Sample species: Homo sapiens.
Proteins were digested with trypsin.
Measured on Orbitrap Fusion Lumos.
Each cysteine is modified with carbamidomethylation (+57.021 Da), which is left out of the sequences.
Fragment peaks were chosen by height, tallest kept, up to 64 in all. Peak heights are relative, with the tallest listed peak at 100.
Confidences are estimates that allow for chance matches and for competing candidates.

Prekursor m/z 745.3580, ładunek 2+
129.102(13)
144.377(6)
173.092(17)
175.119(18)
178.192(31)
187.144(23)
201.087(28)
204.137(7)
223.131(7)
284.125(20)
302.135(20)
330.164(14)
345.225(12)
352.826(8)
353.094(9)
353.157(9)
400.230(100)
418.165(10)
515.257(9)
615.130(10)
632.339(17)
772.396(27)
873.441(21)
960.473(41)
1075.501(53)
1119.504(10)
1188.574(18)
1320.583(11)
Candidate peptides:
* AETLDSTGSLDPQR: 99%
Mods: none
Formula: C60H100N18O26
Precursor mass error: -2.8 ppm
Share of listed intensity explained: 68%
Source protein: Solute carrier family 23 member 2 (SLC23A2, Q9UGH3)
Species: Homo sapiens
Precursor neutral mass: 1488.701 Da
Cleavage: one end was not made by the enzyme
Residues whose order the peaks leave open: A1-E2, G8-L10, P12-Q13
Ion assignments:
173.092  a2
175.119  y1
201.087  b2
284.125  b3-18
302.135  b3
330.164  int(TLD)
400.230  y3
515.257  y4
772.396  y7
873.441  y8
960.473  y9
1075.501  y10
1188.574  y11